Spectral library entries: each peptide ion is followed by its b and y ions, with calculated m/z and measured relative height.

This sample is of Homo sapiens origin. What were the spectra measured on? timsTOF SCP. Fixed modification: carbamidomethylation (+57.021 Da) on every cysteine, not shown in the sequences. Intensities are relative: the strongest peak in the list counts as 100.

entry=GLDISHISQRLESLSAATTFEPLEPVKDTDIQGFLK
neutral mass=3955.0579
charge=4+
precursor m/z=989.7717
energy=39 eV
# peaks
399.224 / 64 <b4+>
407.265 / 61 <y3+>
554.299 / 61 <b10++>
592.345 / 67 <y5+>
623.315 / 51 <b6+>
675.362 / 93 <b12++>
680.877 / 100 <y12++>
705.429 / 57 <y6+>
736.399 / 52 <b7+>
775.420 / 43 <b14++>
850.467 / 84 <y15++>
854.455 / 80 <b16++>
889.973 / 28 <b17++>
940.497 / 67 <b18++>
991.021 / 81 <b19++>
1036.531 / 65 <y9+>
1125.089 / 8 <y20++>
1160.607 / 88 <y21++>

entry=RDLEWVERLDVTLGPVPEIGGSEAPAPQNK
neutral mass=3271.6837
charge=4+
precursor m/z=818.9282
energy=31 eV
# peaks
486.267 / 68 <y4+>
654.357 / 6 <y6+>
697.849 / 100 <y14++>
725.394 / 45 <y7+>
813.436 / 36 <b13++>
841.947 / 49 <b14++>
854.437 / 28 <y8+>
890.473 / 25 <b15++>
940.007 / 54 <b16++>
941.469 / 88 <y9+>
1053.055 / 57 <b18++>
1310.174 / 55 <b24++>

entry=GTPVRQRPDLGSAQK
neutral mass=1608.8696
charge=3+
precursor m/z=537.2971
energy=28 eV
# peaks
217.124 / 71 <y4++>
346.208 / 57 <y3+>
398.233 / 64 <b7++>
504.273 / 88 <b9++>
511.299 / 79 <b5+>
589.325 / 7 <b11++>
603.346 / 90 <y6+>
632.841 / 100 <b12++>
639.357 / 32 <b6+>
668.360 / 94 <b13++>
718.373 / 99 <y7+>
732.389 / 79 <b14++>
815.426 / 62 <y8+>